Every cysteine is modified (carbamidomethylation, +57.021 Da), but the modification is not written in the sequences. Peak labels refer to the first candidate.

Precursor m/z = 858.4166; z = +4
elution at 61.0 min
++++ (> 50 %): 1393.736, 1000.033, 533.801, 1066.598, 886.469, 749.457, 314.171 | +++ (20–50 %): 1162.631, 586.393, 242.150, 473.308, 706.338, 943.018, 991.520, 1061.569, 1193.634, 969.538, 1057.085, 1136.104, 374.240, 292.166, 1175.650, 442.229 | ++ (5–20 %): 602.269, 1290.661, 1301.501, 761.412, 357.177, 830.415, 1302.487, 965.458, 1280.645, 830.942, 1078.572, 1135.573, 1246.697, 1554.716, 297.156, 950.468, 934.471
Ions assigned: y(3) (374.240), y(4) (473.308), y(5) (586.393), y(6) (749.457), y(8) (969.538), y(9) (1066.598), y(9)++ (533.801), y(12) (1393.736), y(13)++ (761.412), y(15)++ (886.469), y(16)++ (943.018), y(17)++ (1000.033), b(3) (314.171), b(4) (442.229), b(5) (602.269), y(17)-NH3++ (991.520), b(12)-H2O (1301.501), b(12)-NH3 (1302.487), internal IQ (242.150), internal YK (292.166)
Best candidate: AEIQCNDNTDGTLNISYKPTEPGYYIVNLK
Estimated confidence: 0.90
Molecular formula: C150H232N38O52S
Precursor error: -0.7 ppm
Share of listed intensity explained: 68%
Source protein: Filamin (PSYICH_LOCUS4462, A0A9P0GBA2)
Residues: 362-391
Taxon: Psylliodes chrysocephalus
Measured neutral mass: 3429.637 Da
Residues the ladder does not order: A1-I3, N6-L13, S16-Y17, P19-E21, G23-Y24, N28-K30

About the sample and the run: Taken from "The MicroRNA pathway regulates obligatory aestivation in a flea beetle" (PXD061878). Biological source: Psylliodes chrysocephalus. Sample conditions: material: whole body, adult females (pool of 4). The protease here was trypsin. Spectra were acquired by HCD fragmentation; the instrument was Q Exactive.